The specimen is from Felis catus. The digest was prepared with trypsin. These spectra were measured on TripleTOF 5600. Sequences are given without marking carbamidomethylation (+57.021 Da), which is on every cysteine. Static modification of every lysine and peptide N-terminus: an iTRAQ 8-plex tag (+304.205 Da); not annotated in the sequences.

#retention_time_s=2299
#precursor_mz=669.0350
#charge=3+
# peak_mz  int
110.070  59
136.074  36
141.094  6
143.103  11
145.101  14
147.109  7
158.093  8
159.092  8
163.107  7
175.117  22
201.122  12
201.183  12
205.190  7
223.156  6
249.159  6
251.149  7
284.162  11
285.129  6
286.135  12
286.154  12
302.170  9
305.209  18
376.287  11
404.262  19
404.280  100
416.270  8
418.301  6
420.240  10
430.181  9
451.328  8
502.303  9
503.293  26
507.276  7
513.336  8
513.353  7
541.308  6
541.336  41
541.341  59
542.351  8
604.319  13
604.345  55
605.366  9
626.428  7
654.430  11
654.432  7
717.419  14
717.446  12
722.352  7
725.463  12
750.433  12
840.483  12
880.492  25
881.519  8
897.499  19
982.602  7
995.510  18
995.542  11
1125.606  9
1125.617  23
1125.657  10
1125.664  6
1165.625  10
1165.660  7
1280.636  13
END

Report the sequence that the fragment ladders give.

The precursor is at m/z 669.0350, its charge is 3+, and its neutral mass is 2004.083 Da.

y ladder as read from the C-terminus, with water plus a proton (19.018) as the base:
y1 175.117: +156.099 = R
y? 416.270: +241.153 = possibly L/I + Q
y? 503.293: +87.023 = S
y? 604.345: +101.052 = T
y? 717.419: +113.074 = L/I
y? 880.492: +163.073 = Y
y? 995.510: +115.018 = D
y? 1165.625: +170.115 = possibly A + V, or G + L/I
y? 1280.636: +115.011 = D
Subtract the last y ion from the whole peptide (MH+): 724.45 = a stretch that the mass alone does not identify

The b series goes from the N-terminus, and its starting value is a proton (1.007):
b1 404.280: +403.273 = V with the terminal +304.21
b2 541.341: +137.061 = H
b3 654.430: +113.089 = L/I
b4 725.463: +71.033 = A
b5 840.483: +115.020 = D
b6 897.499: +57.016 = G
b8 1125.617: +228.118 = possibly D + L/I, or E + V

Joining the ladders at b 897.499 and y 995.510: 113.09 = L/I

Combined: VHLADGLDYLTS[241.153 Da]R. These steps give only the mass of each gap. I and L are not distinguished.

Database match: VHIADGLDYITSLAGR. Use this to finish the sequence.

LAG accounts for the 241.153 gap (calc. 241.143).
Calculated mass 2004.095 Da; observed 2004.083 Da.

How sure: almost certain
Interpreted peaks: immonium H 110.070; immonium Y 136.074; y1-NH3 158.093; y1 175.117; internal SL 201.122; internal HI-CO 223.156; internal HI 251.149; internal ITS-H2O 284.162; y3-NH3 286.154; internal ITS 302.170; a1 376.287; b1 404.280; y4 416.270; y5 503.293; a2 513.353; b2 541.341; y6 604.345; a3 626.428; b3 654.430; y7 717.419; b4 725.463; b5 840.483; y8 880.492; b6 897.499; y9 995.510; b8 1125.617; y11 1165.625; y12 1280.636